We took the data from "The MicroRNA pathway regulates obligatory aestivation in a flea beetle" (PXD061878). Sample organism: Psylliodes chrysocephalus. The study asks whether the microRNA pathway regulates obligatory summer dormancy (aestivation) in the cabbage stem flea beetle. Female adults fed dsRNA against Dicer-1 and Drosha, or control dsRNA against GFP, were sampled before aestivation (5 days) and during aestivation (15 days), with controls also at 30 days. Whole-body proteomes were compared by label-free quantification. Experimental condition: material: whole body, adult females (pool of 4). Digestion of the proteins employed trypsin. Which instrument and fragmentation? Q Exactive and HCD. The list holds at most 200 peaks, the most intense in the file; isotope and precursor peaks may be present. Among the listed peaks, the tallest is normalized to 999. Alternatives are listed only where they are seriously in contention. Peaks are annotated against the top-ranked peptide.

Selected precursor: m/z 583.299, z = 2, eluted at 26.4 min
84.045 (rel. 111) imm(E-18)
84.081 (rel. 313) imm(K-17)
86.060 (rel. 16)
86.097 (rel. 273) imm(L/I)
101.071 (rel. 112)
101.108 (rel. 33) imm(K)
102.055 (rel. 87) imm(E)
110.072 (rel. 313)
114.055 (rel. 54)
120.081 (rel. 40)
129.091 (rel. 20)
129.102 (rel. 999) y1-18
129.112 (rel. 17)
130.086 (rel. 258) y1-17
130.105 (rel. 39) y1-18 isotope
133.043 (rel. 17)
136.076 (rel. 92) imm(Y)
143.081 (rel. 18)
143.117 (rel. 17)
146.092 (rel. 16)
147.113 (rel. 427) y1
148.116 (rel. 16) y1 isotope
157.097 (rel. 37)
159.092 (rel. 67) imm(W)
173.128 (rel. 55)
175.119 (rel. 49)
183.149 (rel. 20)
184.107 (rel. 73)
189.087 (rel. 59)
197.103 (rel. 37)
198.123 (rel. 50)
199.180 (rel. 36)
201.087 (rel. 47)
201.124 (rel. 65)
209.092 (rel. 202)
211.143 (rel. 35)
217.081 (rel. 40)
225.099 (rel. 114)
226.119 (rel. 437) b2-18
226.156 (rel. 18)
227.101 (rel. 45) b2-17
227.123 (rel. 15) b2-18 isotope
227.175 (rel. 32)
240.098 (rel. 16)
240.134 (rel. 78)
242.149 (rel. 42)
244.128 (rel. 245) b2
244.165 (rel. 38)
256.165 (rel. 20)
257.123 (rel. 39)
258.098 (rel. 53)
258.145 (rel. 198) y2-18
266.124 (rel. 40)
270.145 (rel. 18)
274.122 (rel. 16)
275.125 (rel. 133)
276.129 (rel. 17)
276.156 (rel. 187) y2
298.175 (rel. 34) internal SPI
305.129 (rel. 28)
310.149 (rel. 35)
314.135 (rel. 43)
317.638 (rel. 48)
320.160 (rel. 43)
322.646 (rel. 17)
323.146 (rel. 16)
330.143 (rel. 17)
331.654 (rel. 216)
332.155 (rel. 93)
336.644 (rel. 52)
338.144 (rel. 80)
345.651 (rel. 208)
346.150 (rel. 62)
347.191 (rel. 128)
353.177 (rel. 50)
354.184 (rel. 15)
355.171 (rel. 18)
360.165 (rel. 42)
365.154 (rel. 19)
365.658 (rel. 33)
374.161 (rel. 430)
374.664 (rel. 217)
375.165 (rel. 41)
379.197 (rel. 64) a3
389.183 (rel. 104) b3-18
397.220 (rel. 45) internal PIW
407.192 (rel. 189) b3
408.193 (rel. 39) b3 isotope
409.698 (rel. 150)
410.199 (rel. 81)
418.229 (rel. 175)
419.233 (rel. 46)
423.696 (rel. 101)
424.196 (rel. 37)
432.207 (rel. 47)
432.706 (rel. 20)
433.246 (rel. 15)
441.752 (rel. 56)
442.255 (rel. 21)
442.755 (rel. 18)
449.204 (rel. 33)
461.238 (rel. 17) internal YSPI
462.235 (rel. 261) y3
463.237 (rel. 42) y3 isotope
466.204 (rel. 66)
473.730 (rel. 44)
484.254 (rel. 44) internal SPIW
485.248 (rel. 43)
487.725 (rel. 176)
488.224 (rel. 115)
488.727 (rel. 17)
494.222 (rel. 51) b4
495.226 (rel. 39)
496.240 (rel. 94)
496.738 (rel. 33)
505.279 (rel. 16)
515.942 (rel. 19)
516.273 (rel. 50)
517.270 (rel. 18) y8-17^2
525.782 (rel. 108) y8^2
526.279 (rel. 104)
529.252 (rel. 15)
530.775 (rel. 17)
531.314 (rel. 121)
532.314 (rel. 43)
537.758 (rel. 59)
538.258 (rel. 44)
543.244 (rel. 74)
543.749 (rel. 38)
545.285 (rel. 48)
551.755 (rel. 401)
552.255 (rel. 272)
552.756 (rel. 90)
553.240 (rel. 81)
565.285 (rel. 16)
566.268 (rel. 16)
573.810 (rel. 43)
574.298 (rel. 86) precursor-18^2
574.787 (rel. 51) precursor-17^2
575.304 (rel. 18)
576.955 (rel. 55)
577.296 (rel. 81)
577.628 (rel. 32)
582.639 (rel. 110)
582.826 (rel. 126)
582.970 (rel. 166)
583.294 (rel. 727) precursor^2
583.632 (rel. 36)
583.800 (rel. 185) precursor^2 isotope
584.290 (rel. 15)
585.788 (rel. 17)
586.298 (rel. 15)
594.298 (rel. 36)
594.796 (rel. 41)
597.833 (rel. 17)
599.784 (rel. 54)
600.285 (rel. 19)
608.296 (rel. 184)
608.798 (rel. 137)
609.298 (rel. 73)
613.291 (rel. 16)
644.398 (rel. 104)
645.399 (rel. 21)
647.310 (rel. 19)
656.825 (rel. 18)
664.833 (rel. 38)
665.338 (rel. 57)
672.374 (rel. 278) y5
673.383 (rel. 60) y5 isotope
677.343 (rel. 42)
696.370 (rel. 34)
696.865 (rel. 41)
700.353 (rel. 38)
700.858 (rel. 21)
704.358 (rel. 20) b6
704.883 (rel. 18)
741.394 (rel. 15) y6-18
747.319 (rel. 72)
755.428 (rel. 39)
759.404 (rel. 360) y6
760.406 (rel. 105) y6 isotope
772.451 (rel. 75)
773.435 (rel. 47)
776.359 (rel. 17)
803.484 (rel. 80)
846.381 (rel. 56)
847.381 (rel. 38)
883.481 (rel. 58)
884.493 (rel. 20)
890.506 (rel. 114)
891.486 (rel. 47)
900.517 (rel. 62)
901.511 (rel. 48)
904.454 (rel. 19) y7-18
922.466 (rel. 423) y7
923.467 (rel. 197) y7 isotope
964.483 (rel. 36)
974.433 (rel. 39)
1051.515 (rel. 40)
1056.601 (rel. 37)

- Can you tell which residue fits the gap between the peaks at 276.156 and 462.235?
  Observed difference: 186.079. Matching residue: tryptophan (W). Residue mass: 186.079.

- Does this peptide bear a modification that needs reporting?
  No.

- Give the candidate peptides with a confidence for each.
  DKYSPIWEK [0.99]

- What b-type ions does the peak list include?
  b2, b3, b4 and b6.